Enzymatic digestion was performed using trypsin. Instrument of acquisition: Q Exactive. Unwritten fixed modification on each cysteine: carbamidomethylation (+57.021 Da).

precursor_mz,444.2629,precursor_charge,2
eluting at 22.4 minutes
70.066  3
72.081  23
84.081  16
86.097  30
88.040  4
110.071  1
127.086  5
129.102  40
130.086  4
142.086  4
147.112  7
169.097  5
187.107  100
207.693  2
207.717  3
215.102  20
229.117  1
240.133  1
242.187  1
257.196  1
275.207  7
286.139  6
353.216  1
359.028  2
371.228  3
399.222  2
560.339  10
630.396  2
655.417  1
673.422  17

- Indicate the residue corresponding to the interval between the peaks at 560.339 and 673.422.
  Delta = 113.083; match: leucine or isoleucine (L/I) (residue mass 113.084).

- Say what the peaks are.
  72.081 imm. V
84.081 imm. K-NH3
86.097 imm. L/I
88.040 a1
129.102 y1-H2O
130.086 y1-NH3
147.112 y1
187.107 a2
215.102 b2
229.117 LD internal
242.187 LK internal
257.196 y2-H2O
275.207 y2
286.139 LDG internal
399.222 LDGL internal
560.339 y5
655.417 y6-H2O
673.422 y6

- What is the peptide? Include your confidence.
    DVLDGLKK - 0.95

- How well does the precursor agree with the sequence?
  m/z calculated: 444.2635. Resulting error: -1.3 ppm.